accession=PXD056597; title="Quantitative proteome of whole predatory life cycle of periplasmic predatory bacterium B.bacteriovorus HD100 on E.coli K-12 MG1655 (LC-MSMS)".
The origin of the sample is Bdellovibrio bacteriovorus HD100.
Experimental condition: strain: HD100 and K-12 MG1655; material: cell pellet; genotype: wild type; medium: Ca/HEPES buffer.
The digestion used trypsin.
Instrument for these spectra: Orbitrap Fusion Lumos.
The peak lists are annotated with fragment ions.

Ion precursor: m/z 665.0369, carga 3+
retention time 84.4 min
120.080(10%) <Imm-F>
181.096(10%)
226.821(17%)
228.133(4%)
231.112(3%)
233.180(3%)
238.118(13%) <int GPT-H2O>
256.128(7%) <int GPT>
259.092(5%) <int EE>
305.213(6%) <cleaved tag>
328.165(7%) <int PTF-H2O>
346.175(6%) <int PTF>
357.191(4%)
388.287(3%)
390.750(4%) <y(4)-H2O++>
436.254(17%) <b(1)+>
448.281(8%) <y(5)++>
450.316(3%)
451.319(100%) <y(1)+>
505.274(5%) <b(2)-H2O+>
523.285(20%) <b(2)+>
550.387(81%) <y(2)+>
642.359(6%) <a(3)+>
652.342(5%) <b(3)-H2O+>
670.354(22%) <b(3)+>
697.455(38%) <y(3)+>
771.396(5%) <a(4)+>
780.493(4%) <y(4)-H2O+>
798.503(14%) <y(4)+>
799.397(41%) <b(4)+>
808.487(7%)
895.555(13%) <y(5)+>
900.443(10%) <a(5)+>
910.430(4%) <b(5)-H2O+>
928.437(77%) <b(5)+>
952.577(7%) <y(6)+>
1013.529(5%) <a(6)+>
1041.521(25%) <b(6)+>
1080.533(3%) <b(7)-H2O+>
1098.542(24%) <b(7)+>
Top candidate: (tmtpro)-MSFEELGPTFVK(tmtpro)
Estimated probability: 99%
Competing matches: none
PTMs: a TMTpro tag on the N-terminus and a TMTpro tag on K12 | Precursor error: +0.1 ppm | Bond coverage: 11 of 11 | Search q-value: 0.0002 | Organism: Bdellovibrio bacteriovorus | Observed mass: 1992.089 Da